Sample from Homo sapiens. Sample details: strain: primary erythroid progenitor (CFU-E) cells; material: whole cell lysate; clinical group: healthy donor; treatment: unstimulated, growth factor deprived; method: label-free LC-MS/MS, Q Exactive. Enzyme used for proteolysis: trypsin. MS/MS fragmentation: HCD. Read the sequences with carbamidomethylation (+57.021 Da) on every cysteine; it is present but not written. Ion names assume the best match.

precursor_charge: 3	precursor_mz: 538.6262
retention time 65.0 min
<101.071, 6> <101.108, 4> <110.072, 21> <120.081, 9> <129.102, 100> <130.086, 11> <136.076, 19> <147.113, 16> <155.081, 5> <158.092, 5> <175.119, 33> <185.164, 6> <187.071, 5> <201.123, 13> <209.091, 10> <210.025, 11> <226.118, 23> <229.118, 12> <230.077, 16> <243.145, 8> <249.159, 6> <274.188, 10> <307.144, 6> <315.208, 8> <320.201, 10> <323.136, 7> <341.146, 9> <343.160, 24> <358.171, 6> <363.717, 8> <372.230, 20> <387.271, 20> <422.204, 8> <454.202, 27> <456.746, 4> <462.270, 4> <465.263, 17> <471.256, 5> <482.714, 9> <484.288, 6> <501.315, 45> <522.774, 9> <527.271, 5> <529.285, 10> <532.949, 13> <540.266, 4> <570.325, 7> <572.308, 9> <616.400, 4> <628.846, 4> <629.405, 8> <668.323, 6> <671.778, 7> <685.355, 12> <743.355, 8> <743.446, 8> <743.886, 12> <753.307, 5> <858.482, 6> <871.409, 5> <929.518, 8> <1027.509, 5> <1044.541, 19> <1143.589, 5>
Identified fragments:
a1 101.108
y1-NH3 158.092
y1 175.119
int. DA 187.071
int. DL-CO 201.123
b2-NH3 226.118
int. DL 229.118
int. ND 230.077
b2 243.145
y2 274.188
y5²⁺ 315.208
b3-NH3 341.146
int. NDL 343.160
b3 358.171
y6-NH3²⁺ 363.717
y6²⁺ 372.230
y3 387.271
y8-NH3²⁺ 456.746
y8²⁺ 465.263
b4 471.256
y4-NH3 484.288
y4 501.315
y9²⁺ 522.774
p-NH3³⁺ 532.949
b5 570.325
y10²⁺ 572.308
y11²⁺ 628.846
y5 629.405
b6-NH3 668.323
b6 685.355
y6 743.446
y7 858.482
b8 871.409
y8 929.518
y9-NH3 1027.509
y9 1044.541
Leading candidate: KNDLVDADNKNLVR
Est. probability: 99%
Not ruled out: none close
Modifications: none
Molecular formula: C67H116N22O24
Theoretical neutral mass: 1612.8533 Da
Share of listed intensity explained: 54%
Bond coverage: 12 of 13
From protein: Eukaryotic translation initiation factor 2D (EIF2D, P41214)
Order taken from the database: K1-N2